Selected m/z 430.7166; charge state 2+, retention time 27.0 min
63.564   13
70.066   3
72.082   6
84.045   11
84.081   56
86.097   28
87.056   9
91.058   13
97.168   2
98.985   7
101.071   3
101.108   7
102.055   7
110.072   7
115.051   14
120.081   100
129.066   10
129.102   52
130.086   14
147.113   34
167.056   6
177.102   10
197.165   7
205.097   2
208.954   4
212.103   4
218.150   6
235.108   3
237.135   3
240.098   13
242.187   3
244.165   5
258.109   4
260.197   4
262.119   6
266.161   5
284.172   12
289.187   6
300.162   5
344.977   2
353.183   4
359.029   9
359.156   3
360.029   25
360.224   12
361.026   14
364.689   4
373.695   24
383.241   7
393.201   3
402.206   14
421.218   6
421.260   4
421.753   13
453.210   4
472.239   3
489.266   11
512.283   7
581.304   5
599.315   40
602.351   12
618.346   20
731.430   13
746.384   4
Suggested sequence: GGFSEVHK
Chance of being right: 0.99
Mods: none | Molecular formula: C38H57N11O12 | Theoretical neutral mass: 859.4188 Da | Share of listed intensity explained: 62% | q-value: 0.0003 | Order not fixed by the main ion series: none
Fragment ions: [(120.08, "F immonium"), (84.08, "K-NH3 immonium"), (129.10, "y1-H2O"), (599.32, "y5"), (147.11, "y1"), (373.70, "y6(2+)"), (115.05, "b2"), (130.09, "y1-NH3"), (402.21, "y7(2+)"), (284.17, "y2"), (84.05, "E-H2O immonium"), (177.10, "int. GF-CO"), (87.06, "a2"), (110.07, "H immonium"), (383.24, "y3"), (101.11, "K immonium"), (512.28, "y4"), (102.06, "E immonium"), (262.12, "b3"), (72.08, "V immonium"), (581.30, "y5-H2O"), (266.16, "y2-H2O"), (300.16, "y5(2+)"), (746.38, "y6"), (453.21, "int. SEVH"), (364.69, "y6-H2O(2+)"), (235.11, "int. FS"), (393.20, "y7-H2O(2+)"), (237.14, "int. VH"), (205.10, "int. GF")]

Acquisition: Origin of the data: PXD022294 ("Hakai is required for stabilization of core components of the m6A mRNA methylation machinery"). Sample species: Drosophila melanogaster. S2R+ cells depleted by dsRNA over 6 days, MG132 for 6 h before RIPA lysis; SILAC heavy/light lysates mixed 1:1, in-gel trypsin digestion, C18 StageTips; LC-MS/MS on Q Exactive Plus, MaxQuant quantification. Experimental condition: strain: S2R+; material: cells; genotype: control knockdown (lacZ dsRNA). The proteins were cleaved with trypsin. Acquisition details: instrument Q Exactive Plus, fragmentation HCD.